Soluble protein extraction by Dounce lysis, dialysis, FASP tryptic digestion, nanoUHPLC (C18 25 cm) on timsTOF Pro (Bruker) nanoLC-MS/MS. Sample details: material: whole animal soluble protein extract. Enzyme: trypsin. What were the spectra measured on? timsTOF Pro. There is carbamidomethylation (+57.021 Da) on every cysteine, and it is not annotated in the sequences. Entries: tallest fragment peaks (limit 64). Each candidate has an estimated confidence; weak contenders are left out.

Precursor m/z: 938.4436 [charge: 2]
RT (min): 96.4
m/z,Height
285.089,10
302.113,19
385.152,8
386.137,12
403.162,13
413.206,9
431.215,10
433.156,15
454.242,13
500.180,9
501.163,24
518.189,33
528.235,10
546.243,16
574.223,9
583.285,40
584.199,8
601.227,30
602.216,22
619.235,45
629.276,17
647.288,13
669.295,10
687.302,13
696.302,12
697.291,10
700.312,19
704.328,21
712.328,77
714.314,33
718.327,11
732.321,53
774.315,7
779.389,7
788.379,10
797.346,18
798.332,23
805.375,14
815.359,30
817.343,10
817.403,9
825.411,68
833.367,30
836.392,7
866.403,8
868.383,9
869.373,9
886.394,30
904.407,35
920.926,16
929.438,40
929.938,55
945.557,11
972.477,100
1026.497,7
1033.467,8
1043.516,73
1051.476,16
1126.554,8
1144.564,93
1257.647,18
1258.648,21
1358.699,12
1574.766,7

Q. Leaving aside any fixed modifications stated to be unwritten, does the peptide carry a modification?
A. No, none.

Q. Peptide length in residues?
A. Number of residues: 16.

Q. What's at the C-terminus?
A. Histidine, written H.

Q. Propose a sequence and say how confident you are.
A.
* WDTDTLTAFLEENLAH [confident]

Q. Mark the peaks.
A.
b2 302.113
b3-H2O 385.152
b3 403.162
internal TDTL 431.215
internal DTDT 433.156
y4 454.242
b4-H2O 500.180
b4 518.189
y5 583.285
b5-H2O 601.227
b5 619.235
a6 704.328
y6 712.328
b6-H2O 714.314
b6 732.321
a7 805.375
b7-H2O 815.359
y7 825.411
b7 833.367
y15-H2O++ 836.392
b8-H2O 886.394
b8 904.407
precursor-H2O++ 929.438
precursor-NH3++ 929.938
y8 972.477
y9-NH3 1026.497
b9-H2O 1033.467
y9 1043.516
b9 1051.476
y10-H2O 1126.554
y10 1144.564
y11 1257.647
y11 isotope 1258.648
y12 1358.699
y14 1574.766

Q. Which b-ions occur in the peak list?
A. b2, b3, b4, b5, b6, b7, b8 and b9.

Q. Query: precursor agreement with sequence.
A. Theoretical m/z = 938.4416, thus error = +2.1 ppm.